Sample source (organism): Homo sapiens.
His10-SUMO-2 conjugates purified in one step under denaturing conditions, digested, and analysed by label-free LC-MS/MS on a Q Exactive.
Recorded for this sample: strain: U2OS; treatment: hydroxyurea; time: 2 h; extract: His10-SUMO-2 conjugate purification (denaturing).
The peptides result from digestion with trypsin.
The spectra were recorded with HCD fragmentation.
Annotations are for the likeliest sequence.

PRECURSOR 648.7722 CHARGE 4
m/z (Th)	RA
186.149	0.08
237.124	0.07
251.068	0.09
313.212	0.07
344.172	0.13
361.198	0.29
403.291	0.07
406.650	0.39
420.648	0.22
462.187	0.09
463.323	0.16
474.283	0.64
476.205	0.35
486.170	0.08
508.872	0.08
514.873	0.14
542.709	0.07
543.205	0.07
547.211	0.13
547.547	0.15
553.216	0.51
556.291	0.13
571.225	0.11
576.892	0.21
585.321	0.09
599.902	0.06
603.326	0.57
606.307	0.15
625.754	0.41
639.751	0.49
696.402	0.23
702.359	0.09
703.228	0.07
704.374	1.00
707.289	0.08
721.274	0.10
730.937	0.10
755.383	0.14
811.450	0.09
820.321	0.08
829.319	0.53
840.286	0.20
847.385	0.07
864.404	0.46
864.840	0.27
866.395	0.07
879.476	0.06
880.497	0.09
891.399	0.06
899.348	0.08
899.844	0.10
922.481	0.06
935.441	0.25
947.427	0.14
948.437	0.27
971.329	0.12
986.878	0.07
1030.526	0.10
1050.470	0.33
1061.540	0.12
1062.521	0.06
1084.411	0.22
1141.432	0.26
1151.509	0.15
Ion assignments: y5 at 704.374, y3 at 474.283, y4 at 603.326, b13 2+ at 829.319, b13 3+ at 553.216, b10 2+ at 639.751, y6 at 864.404, y8 at 1050.470, y2 at 361.198, b14 2+ at 864.840, b9 at 1141.432, y7 at 935.441, b6 2+ at 420.648, b8 at 1084.411, b14 3+ at 576.892, b6 at 840.286, y9 at 1151.509, b12 3+ at 514.873, y2-NH3 at 344.172, b7 at 971.329, b9 2+ at 571.225, b11 2+ at 721.274, y4-H2O at 585.321, b7 2+ at 486.170, b13-H2O 2+ at 820.321, b5 at 703.228, b4 at 543.205, y6-NH3 at 847.385, b8 2+ at 542.709
Hits:
- (-17.03)-QC(+57.02)DRC(+57.02)HMLGHYTDAC(+57.02)TEIWR: 99%
Formula: C107H158N34O34S4
Bond coverage: 15 of 19
From protein: Zinc finger CCHC domain-containing protein 7 (ZCCHC7, Q8N3Z6)
Residues the ladder does not order: Q1-R4, W19-R20